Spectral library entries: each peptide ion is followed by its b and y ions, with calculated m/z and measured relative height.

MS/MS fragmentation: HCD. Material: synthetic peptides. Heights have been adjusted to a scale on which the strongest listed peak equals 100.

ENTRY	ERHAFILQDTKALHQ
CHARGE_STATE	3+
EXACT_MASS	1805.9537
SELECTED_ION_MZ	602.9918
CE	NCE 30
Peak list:
147.076  100.0 <y1>
247.627  7.0 <b4^2+>
284.135  46.0 <y2>
286.151  9.0 <b2>
298.679  5.0 <y5^2+>
321.161  55.0 <b5^2+>
349.203  31.0 <y6^2+>
377.703  69.0 <b6^2+>
397.219  12.0 <y3>
406.717  11.0 <y7^2+>
423.210  8.0 <b3>
434.245  41.0 <b7^2+>
468.257  30.0 <y4>
470.746  13.0 <y8^2+>
494.247  23.0 <b4>
498.275  22.0 <b8^2+>
527.288  21.0 <y9^2+>
555.788  26.0 <b9^2+>
583.830  7.0 <y10^2+>
596.352  20.0 <y5>
606.312  7.0 <b10^2+>
641.315  94.0 <b5>
657.364  8.0 <y11^2+>
670.359  4.0 <b11^2+>
697.399  31.0 <y6>
705.878  26.0 <b12^2+>
754.399  97.0 <b6>
761.412  7.0 <y13^2+>
762.420  20.0 <b13^2+>
812.426  59.0 <y7>
830.950  68.0 <b14^2+>
867.484  46.0 <b7>
940.485  35.0 <y8>
995.542  8.0 <b8>
1053.569  18.0 <y9>
1110.569  21.0 <b9>
END

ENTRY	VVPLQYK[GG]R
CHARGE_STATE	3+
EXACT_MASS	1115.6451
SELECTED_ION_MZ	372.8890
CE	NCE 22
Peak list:
175.119  2.0 <y1>
199.144  15.0 <b2>
411.235  2.0 <y5^2+>
417.257  2.0 <y2>
459.761  100.0 <y6^2+>
509.296  2.0 <y7^2+>
580.320  11.0 <y3>
708.379  23.0 <y4>
821.463  10.0 <y5>
END

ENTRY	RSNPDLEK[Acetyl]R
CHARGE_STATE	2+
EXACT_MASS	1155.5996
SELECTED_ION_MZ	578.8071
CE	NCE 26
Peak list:
175.119  21.0 <y1>
345.224  100.0 <y2>
358.183  11.0 <b3>
491.751  3.0 <b8^2+>
587.351  89.0 <y4>
683.347  10.0 <b6>
799.431  16.0 <y6>
812.390  96.0 <b7>
913.474  3.0 <y7>
982.495  30.0 <b8>
1000.506  21.0 <y8>
END

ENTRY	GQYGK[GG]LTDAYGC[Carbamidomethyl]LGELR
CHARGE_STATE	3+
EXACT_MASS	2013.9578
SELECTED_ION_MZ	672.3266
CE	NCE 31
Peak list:
175.119  9.0 <y1>
186.087  42.0 <b2>
288.203  17.0 <y2>
349.151  4.0 <b3>
374.195  5.0 <y6^2+>
417.246  4.0 <y3>
474.267  51.0 <y4>
484.237  4.0 <y8^2+>
587.351  34.0 <y5>
648.310  3.0 <b5>
747.382  28.0 <y6>
761.394  5.0 <b6>
804.403  100.0 <y7>
805.404  34.0 <y13^2+>
833.914  6.0 <y14^2+>
862.442  3.0 <b7>
915.446  9.0 <y15^2+>
967.467  29.0 <y8>
977.469  3.0 <b8>
1038.504  13.0 <y9>
1048.506  13.0 <b9>
1153.531  12.0 <y10>
1254.578  13.0 <y11>
1367.662  7.0 <y12>
END